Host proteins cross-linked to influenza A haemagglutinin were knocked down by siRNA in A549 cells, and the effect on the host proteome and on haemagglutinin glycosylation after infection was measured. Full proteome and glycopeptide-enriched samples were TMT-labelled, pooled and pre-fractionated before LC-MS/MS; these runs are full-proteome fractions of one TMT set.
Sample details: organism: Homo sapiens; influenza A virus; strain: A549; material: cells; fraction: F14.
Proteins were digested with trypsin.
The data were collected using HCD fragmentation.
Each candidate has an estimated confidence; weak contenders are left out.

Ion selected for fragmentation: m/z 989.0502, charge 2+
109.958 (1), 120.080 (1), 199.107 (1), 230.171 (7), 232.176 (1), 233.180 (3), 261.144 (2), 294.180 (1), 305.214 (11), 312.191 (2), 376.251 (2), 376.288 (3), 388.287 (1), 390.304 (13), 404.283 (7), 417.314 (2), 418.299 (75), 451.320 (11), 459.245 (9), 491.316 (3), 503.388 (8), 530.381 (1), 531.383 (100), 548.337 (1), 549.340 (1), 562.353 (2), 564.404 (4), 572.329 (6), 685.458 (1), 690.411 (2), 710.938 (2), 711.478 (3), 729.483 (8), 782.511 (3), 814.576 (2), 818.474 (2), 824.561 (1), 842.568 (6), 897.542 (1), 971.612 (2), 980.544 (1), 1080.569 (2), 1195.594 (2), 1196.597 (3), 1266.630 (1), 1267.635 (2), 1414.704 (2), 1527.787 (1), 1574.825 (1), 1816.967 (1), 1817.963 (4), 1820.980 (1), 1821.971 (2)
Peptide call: [+304.2071]-VSAQQFDDAFLK[+304.2071], probability 90%
Monoisotopic mass: 1976.0864 Da; Mass error: -0.3 ppm; Organism: Homo sapiens; Precursor neutral mass: 1976.086 Da
Annotated peaks: Imm-F at 120.080, whole tag at 305.214, a1 at 376.288, b1 at 404.283, y1 at 451.320, b2 at 491.316, b3 at 562.353, y2 at 564.404, b4 at 690.411, y3 at 711.478, y4 at 782.511, b5 at 818.474, y5 at 897.542, prec-NH3^2 at 980.544, b7 at 1080.569, b8 at 1195.594, b8 13C at 1196.597, b9 at 1266.630